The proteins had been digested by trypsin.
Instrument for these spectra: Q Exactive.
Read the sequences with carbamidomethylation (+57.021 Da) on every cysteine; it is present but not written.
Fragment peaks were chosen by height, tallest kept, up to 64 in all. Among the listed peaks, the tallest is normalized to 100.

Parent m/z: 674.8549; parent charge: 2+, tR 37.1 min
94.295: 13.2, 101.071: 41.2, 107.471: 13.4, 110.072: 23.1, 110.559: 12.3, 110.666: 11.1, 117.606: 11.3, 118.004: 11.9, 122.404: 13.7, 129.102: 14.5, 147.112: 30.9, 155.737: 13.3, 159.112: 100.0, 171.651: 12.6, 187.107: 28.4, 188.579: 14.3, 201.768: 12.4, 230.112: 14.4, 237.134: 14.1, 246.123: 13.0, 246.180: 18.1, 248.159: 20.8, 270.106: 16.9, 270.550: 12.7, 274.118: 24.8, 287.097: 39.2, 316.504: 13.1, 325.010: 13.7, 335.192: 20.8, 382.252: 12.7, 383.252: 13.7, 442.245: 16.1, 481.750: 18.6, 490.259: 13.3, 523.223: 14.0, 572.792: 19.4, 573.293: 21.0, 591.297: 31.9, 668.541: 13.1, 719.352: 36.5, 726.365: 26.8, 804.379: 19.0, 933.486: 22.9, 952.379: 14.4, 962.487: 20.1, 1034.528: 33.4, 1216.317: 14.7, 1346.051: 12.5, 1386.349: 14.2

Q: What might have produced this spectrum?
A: SVQTTIQTDEVK (fairly confident)

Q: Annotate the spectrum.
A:
Imm-Q 101.071
y1-H2O+ 129.102
y1+ 147.112
a2+ 159.112
b2+ 187.107
y2+ 246.180
y10-H2O++ 572.792
y10-H2O++ M+1 573.293
y5+ 591.297
y6+ 719.352
y8+ 933.486
y9+ 1034.528
Another precursor seems to contribute: GNDVHVYDISTK [z=2] - y2+ 248.159, b3+ 287.097, y3+ 335.192, b5+ 523.223, y6+ 726.365, y8+ 962.487